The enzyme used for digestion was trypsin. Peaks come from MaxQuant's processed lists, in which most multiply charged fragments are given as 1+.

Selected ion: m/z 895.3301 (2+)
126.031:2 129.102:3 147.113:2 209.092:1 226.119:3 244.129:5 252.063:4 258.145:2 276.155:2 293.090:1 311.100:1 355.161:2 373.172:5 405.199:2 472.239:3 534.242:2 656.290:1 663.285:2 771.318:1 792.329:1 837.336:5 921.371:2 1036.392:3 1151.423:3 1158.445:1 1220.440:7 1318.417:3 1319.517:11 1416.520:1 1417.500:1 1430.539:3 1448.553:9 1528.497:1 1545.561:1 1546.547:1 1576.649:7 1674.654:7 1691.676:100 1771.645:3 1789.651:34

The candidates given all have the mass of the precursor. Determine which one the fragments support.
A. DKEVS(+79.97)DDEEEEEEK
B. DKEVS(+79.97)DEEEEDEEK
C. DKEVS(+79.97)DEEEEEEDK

Answer: A
b and y ions matched to peaks: 15 for A, 12 for B and 11 for C.

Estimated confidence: 0.99
Marked peaks:
147.113	y1
276.155	y2
405.199	y3
534.242	y4
663.285	y5
792.329	y6
921.371	y7
1036.392	y8
1151.423	y9
1318.417	y10
1417.500	y11
1546.547	y12
244.129	b2
373.172	b3
472.239	b4
129.102	y1-H2O
258.145	y2-H2O
1220.440	y10-H3PO4
1319.517	y11-H3PO4
1448.553	y12-H3PO4
1576.649	y13-H3PO4
226.119	b2-H2O
355.161	b3-H2O
656.290	b6-H3PO4
771.318	b7-H3PO4
1158.445	b10-H3PO4
1416.520	b12-H3PO4
1545.561	b13-H3PO4
1789.651	p